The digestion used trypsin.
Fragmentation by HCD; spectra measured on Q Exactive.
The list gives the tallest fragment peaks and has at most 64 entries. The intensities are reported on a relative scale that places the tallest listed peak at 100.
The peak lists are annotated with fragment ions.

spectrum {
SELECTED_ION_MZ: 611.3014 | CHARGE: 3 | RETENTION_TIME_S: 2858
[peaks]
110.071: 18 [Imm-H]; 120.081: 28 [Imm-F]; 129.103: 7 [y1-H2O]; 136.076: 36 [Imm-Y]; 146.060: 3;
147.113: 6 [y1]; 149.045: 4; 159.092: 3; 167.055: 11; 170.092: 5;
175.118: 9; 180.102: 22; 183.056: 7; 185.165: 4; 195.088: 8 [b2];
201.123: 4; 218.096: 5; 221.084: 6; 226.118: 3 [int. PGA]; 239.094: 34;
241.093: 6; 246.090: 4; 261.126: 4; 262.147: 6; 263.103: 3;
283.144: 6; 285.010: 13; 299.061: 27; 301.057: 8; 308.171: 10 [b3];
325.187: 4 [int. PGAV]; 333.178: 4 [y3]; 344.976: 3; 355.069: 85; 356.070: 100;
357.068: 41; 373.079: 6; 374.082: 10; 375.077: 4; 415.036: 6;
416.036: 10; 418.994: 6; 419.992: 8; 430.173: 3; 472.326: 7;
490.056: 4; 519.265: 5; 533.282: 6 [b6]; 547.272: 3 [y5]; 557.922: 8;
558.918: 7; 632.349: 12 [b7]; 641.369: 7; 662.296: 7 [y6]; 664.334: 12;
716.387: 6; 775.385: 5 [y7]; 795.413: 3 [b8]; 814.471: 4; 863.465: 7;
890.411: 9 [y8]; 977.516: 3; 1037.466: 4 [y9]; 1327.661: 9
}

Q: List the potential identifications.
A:
1) GHIPGAVYFDIDDVADK	0.99